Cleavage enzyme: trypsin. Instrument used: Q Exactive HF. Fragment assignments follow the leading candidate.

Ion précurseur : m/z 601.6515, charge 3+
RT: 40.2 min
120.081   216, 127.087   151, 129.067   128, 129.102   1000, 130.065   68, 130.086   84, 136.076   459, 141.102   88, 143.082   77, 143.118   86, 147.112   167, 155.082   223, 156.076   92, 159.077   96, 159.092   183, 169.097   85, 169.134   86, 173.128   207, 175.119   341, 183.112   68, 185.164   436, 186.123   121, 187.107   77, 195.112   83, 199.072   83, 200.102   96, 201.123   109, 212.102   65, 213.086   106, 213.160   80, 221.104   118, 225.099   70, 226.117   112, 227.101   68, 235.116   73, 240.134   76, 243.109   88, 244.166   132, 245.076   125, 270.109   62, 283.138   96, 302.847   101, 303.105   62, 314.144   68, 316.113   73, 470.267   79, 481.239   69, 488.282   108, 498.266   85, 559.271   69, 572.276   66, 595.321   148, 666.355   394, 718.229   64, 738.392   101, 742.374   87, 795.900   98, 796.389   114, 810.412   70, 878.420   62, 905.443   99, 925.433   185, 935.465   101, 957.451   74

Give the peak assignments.
175.119: y1
498.266: y4
595.321: y5
666.355: y6
935.465: y9
738.392: y14++
795.900: y15++
213.160: b2
481.239: y4-NH3
185.164: a2
270.109: internal GPD
316.113: internal DEA

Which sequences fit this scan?
IVDEALARGPDAPPPER, probability 99%

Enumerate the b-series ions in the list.
b2.

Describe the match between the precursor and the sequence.
Since the calculated m/z is 601.6514, the error works out to +0.2 ppm.

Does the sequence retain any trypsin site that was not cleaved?
Uncut after R8; total 1.